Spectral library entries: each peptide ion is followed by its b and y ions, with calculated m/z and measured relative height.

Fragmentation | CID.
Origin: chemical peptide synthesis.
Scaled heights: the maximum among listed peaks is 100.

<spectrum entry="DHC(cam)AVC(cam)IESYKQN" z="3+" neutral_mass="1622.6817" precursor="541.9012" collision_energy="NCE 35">
<mass_to_charge>195.111 372.134 389.214 428.676 441.222 484.161 493.197 521.237 552.278 583.229 606.290 618.245 639.310 682.292 743.260 746.321 768.352 856.344 881.436 985.387</mass_to_charge>
<rel>6 24 12 35 18 18 100 24 18 24 47 12 82 12 24 76 24 18 6 6</rel>
<ann>"y3++" "b6++" "y3" "b7++" "y7++" "b4" "b8++" "y8++" "y4" "b5" "y10++" "b10++" "y5" "b11++" "b6" "b12++" "y6" "b7" "y7" "b8"</ann>
</spectrum>

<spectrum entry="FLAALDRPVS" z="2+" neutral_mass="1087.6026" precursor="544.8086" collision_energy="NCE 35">
<mass_to_charge>261.160 287.153 302.171 332.197 343.695 379.214 394.227 403.234 414.732 442.753 458.272 471.274 492.287 516.318 573.299 631.345 686.383 757.420 787.446 828.457 884.499 941.541 983.567</mass_to_charge>
<rel>35 3 11 26 3 4 7 24 12 6 12 11 82 93 64 8 49 39 22 100 2 1 4</rel>
<ann>"b2" "y5++" "y3" "b3" "y6++" "y7++" "b7++" "b4" "y8++" "b8++" "y4" "y9++" "b9++" "b5" "y5" "b6" "y6" "y7" "b7" "y8" "b8" "y9" "b9"</ann>
</spectrum>

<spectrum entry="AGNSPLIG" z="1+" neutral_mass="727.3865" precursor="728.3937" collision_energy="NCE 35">
<mass_to_charge>330.141 399.260 486.292 540.278 600.335 653.362</mass_to_charge>
<rel>2 39 5 13 1 100</rel>
<ann>"b4" "y4" "y5" "b6" "y6" "b7"</ann>
</spectrum>

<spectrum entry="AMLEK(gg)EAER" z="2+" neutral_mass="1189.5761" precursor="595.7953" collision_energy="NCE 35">
<mass_to_charge>175.119 203.085 304.162 316.169 373.693 375.199 438.215 445.212 494.757 504.241 560.277 687.349 746.379 816.392 875.422 887.429 988.506 1016.472</mass_to_charge>
<rel>6 9 10 6 6 15 6 5 100 25 9 10 36 7 32 8 23 9</rel>
<ann>"y1" "b2" "y2" "b3" "y5++" "y3" "y6++" "b4" "y7++" "y4" "y8++" "b5" "y5" "b6" "y6" "b7" "y7" "b8"</ann>
</spectrum>

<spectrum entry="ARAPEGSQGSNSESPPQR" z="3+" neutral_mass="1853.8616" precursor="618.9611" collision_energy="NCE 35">
<mass_to_charge>175.119 228.146 249.145 292.661 299.183 335.169 399.199 400.230 427.709 457.720 471.225 497.283 501.236 525.278 528.247 529.747 571.763 582.299 584.315 593.776 636.284 665.803 669.331 679.800 713.358 728.327 776.853 778.850 797.390 800.390 814.369 840.882 854.411 914.433 941.444 1001.465 1055.486 1058.486 1142.518 1271.561 1358.593</mass_to_charge>
<rel>1 2 20 3 2 1 5 16 6 6 11 85 3 8 24 10 39 3 72 4 58 5 8 100 26 5 1 4 15 24 4 29 6 10 10 2 4 4 1 2 8</rel>
<ann>"y1" "b2" "y4++" "y5++" "b3" "b7++" "b8++" "y3" "b9++" "y8++" "b10++" "y4" "y9++" "b5" "b11++" "y10++" "b12++" "b6" "y5" "y11++" "b13++" "y13++" "b7" "b14++" "y6" "b15++" "b16++" "y15++" "b8" "y7" "y16++" "b17++" "b9" "y8" "b10" "y9" "b11" "y10" "b12" "b13" "b14"</ann>
</spectrum>

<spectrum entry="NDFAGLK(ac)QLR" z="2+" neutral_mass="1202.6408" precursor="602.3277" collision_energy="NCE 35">
<mass_to_charge>175.119 230.077 288.203 377.146 378.740 414.259 416.262 448.183 487.793 505.204 545.306 586.367 618.288 699.451 756.473 788.394 827.510 916.452 974.578 1029.536</mass_to_charge>
<rel>5 11 12 59 1 2 33 36 45 6 5 55 18 14 100 19 66 9 24 20</rel>
<ann>"y1" "b2" "y2" "b3" "y6++" "y7++" "y3" "b4" "y8++" "b5" "y9++" "y4" "b6" "y5" "y6" "b7" "y7" "b8" "y8" "b9"</ann>
</spectrum>

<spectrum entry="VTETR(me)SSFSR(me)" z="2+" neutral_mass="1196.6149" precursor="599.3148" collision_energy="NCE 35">
<mass_to_charge>189.135 201.123 276.167 384.212 423.235 431.214 434.735 461.735 499.257 505.251 510.267 549.781 688.362 775.394 922.463 1009.495</mass_to_charge>
<rel>4 2 2 2 3 3 100 1 2 4 7 4 1 3 5 13</rel>
<ann>"y1" "b2" "y2" "y6++" "y3" "b4" "y7++" "b8++" "y8++" "b9++" "y4" "y9++" "b6" "b7" "b8" "b9"</ann>
</spectrum>

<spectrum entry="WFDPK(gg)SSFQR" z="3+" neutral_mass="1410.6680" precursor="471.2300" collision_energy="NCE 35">
<mass_to_charge>175.119 225.627 269.143 303.178 312.659 334.155 394.690 433.728 438.206 449.182 450.246 482.254 537.278 539.767 546.235 555.256 613.302 619.285 624.310 788.373</mass_to_charge>
<rel>3 2 3 9 5 10 26 7 7 30 27 100 23 33 9 2 15 1 50 2</rel>
<ann>"y1" "y3++" "y4++" "y2" "y5++" "b2" "b5++" "y6++" "b6++" "b3" "y3" "y7++" "y4" "y8++" "b4" "b8++" "y9++" "b9++" "y5" "b5"</ann>
</spectrum>